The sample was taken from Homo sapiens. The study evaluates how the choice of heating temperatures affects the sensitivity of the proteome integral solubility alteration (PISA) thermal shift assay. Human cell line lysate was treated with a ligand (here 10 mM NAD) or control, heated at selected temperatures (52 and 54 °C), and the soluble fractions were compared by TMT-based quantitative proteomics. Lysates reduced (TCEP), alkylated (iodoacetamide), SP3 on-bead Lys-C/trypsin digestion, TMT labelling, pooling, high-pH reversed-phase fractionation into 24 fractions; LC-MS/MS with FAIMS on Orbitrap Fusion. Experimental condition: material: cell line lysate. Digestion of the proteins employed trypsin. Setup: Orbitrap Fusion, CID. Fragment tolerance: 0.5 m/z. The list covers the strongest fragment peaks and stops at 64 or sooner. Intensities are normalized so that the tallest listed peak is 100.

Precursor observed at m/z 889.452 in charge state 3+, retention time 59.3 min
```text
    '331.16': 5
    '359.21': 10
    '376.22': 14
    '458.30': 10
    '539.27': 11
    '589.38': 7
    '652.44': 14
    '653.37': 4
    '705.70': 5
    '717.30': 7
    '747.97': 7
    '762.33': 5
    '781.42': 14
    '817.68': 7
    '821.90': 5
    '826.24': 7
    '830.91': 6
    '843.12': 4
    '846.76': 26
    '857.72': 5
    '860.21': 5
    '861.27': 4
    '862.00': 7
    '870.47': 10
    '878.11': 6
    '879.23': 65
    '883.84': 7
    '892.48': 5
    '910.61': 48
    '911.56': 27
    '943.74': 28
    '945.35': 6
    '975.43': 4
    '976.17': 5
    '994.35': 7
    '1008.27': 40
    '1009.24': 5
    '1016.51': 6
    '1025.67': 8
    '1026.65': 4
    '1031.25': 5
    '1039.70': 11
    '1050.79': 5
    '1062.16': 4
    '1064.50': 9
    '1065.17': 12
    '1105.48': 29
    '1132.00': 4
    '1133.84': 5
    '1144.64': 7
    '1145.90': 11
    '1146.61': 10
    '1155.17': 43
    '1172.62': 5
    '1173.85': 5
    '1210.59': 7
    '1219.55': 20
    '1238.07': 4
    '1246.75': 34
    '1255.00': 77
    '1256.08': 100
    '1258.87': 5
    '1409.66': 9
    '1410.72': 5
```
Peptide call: no confident match
Measured neutral mass: 2665.334 Da